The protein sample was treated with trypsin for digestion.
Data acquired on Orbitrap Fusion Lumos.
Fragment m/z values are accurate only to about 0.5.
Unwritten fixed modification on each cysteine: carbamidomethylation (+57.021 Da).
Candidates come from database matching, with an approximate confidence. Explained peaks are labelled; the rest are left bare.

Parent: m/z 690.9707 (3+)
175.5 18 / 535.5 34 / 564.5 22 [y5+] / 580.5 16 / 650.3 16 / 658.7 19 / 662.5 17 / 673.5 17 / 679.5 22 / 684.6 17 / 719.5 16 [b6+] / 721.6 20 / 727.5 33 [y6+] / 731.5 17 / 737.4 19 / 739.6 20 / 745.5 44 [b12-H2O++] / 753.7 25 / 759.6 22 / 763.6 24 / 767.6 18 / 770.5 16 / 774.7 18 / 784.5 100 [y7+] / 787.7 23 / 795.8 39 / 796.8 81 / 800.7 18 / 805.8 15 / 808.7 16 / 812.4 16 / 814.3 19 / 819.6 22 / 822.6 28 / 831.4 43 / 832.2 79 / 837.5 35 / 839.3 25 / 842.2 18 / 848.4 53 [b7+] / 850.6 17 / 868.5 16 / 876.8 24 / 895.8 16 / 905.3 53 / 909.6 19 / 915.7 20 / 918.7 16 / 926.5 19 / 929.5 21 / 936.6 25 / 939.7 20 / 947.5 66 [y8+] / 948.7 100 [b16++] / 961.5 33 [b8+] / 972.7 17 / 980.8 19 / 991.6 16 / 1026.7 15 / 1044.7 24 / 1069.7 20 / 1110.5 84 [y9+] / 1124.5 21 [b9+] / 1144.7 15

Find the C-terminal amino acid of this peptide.
Arginine (R)

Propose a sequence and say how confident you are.
#1 CKDNSNEIYYGYNGAFR (0.99)